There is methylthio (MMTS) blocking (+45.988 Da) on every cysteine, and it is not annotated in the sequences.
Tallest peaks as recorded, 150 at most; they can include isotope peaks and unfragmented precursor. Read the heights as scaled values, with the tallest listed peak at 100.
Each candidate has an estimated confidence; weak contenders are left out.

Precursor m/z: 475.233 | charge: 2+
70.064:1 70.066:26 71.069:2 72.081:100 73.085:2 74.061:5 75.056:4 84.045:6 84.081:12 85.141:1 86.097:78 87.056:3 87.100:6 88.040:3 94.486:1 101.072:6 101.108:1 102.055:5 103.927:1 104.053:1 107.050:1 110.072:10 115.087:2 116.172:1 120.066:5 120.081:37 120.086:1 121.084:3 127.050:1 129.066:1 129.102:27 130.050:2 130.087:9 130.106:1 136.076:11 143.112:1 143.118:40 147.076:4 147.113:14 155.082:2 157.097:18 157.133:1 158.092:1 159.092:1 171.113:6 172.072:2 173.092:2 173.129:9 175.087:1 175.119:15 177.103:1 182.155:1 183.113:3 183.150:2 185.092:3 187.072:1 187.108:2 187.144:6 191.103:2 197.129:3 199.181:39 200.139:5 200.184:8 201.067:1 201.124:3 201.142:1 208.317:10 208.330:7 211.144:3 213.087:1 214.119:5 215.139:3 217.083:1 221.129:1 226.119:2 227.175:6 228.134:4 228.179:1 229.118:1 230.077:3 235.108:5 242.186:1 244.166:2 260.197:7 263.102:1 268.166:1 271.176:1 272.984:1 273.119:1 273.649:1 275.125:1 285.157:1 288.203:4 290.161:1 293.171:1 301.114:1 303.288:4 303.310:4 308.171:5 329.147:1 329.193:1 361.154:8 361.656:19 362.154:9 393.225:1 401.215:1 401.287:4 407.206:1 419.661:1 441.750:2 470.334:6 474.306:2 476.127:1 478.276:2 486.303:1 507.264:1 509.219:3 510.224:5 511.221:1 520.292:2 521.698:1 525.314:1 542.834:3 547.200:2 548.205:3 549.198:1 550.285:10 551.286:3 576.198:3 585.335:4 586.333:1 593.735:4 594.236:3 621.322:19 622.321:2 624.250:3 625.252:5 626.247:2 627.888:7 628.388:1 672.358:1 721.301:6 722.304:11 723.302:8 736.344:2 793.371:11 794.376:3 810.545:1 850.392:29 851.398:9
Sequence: VGGDACLLR (confident, 99%)
Modified residues: only the fixed ones | Formula: C38H68N12O12S2 | Monoisotopic mass: 948.4521 Da | Intensity explained: 46% | Cleavages seen: 8 of 8 | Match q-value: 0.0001 | From protein: F-box/LRR-repeat protein 19 (Fbxl19, Q6PB97) | Taxon: Mus musculus | Precursor neutral mass: 948.451 Da
Fragment matches:
72.081  imm. V
73.085  imm. V M+1
86.097  imm. L/I
87.100  imm. L/I M+1
88.040  imm. D
129.102  a2
130.106  a2 M+1
157.097  b2
158.092  y1-NH3
175.119  y1
187.072  internal DA
199.181  internal LL-CO
200.184  internal LL-CO M+1
214.119  b3
227.175  internal LL
228.179  internal LL M+1
230.077  internal GGD
271.176  y2-NH3
288.203  y2
301.114  internal GGDA
329.147  b4
401.287  y3
550.285  y4
551.286  y4 M+1
621.322  y5
622.321  y5 M+1
736.344  y6
793.371  y7
794.376  y7 M+1
850.392  y8
851.398  y8 M+1
Probably mixed in: GIGIHHGGLLPILK [z=3] - y1 147.113, b2 171.113, b3 228.134, y2 260.197, y4 470.334, b5 478.276, b7 672.358, y8 810.545

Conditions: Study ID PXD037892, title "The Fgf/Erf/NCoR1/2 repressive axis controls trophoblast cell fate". Species of origin: Mus musculus. Experimental condition: strain: TSGFP trophoblast stem cell line; material: trophoblast stem cells; genotype: Tbl1x-3xFlag overexpression; treatment: PD0325901; dose: 3 µM; extract: anti-FLAG co-immunoprecipitation of nuclear extract, on-bead digest; method: Q Exactive HF. The enzyme used for digestion was trypsin. Which fragmentation method? HCD.